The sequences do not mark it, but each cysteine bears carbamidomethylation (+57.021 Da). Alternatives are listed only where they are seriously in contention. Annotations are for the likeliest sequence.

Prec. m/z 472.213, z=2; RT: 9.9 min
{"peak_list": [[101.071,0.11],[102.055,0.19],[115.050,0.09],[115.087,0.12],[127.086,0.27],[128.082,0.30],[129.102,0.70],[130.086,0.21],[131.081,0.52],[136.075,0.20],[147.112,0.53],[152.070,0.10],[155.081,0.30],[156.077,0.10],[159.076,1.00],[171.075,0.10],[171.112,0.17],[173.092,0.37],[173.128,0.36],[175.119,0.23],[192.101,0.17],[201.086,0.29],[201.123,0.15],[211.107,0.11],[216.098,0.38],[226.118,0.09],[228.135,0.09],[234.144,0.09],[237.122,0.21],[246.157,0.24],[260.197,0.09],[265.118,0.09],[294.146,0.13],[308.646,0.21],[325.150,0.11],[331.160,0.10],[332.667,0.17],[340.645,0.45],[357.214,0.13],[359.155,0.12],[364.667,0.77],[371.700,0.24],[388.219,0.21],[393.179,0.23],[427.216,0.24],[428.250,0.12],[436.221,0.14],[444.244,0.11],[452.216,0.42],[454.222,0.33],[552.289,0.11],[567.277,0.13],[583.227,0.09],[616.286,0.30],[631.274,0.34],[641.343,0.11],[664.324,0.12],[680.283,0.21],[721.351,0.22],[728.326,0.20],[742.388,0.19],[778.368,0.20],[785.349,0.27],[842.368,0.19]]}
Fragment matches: [(129.102, "y1-H2O"), (130.086, "y1-NH3"), (131.081, "a2"), (136.075, "imm Y"), (147.112, "y1"), (159.076, "b2"), (216.098, "b3"), (294.146, "y2"), (332.667, "y6-CH4SO++"), (364.667, "y6++"), (388.219, "y4-CH4SO"), (393.179, "y7++"), (452.216, "y4"), (664.324, "y6-CH4SO"), (721.351, "y7-CH4SO"), (728.326, "y6"), (778.368, "y8-CH4SO"), (785.349, "y7"), (842.368, "y8")]
Rank 1: TGGP[Oxidation]YGTM[Oxidation]K, 50%

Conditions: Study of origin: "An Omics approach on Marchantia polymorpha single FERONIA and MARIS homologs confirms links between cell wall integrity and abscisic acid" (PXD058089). The sample comes from Marchantia polymorpha. Experimental condition: run type: fraction series; material: thallus with rhizoids; pooled conditions: Tak-1, Tak-2, Mpfer-1, Mpmri-1; extract: strong cation exchange fractionation; fraction: SCX fraction 5. Protease: trypsin. Instrument = Q Exactive Plus; fragmentation = HCD.